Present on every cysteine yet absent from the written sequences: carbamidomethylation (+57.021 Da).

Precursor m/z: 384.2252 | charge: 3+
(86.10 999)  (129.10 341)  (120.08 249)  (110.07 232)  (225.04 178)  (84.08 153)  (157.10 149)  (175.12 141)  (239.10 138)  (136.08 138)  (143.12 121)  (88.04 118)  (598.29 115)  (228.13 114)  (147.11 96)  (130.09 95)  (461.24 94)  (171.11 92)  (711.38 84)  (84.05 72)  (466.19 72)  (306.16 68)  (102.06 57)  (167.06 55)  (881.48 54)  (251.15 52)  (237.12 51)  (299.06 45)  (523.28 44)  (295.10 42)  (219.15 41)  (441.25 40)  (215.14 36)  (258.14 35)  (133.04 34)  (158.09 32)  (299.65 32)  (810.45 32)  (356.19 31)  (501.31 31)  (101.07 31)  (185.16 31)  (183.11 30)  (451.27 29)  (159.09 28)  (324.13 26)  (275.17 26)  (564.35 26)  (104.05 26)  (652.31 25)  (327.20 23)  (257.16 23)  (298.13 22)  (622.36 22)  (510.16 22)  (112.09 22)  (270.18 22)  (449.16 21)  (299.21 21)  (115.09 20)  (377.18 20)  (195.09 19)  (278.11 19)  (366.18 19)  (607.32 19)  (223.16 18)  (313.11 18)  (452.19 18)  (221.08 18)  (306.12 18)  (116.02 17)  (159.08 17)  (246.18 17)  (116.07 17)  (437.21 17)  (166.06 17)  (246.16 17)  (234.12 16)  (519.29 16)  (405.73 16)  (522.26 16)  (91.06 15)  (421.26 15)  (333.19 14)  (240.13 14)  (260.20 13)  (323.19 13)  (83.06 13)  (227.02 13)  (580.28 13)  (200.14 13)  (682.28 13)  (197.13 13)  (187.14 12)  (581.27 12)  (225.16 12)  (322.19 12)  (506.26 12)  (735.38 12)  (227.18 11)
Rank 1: LGVAVIHGEQK (0.99)
Chemical formula: C51H87N15O15; Precursor error: +2.7 ppm; Bond coverage: 9 of 10; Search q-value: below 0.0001; Neutral mass: 1149.654 Da; Residues whose order the peaks leave open: G8-E9
Assignments:
mz,ion
147.11,y1
275.17,y2
461.24,y4
598.29,y5
299.65,y5(2+)
711.38,y6
356.19,y6(2+)
810.45,y7
405.73,y7(2+)
881.48,y8
441.25,y8(2+)
519.29,y10(2+)
171.11,b2
270.18,b3
129.10,y1-H2O
130.09,y1-NH3
257.16,y2-H2O
258.14,y2-NH3
580.28,y5-H2O
581.27,y5-NH3
143.12,a2
228.13,internal GVA
306.12,internal HGE-H2O
324.13,internal HGE
327.20,internal GVAV
421.26,internal AVIH
452.19,internal HGEQ
84.05,imm. E-H2O
84.08,imm. K-NH3
86.10,imm. L/I
101.07,imm. Q
102.06,imm. E
110.07,imm. H

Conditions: Digestion enzyme: trypsin. These are HCD spectra.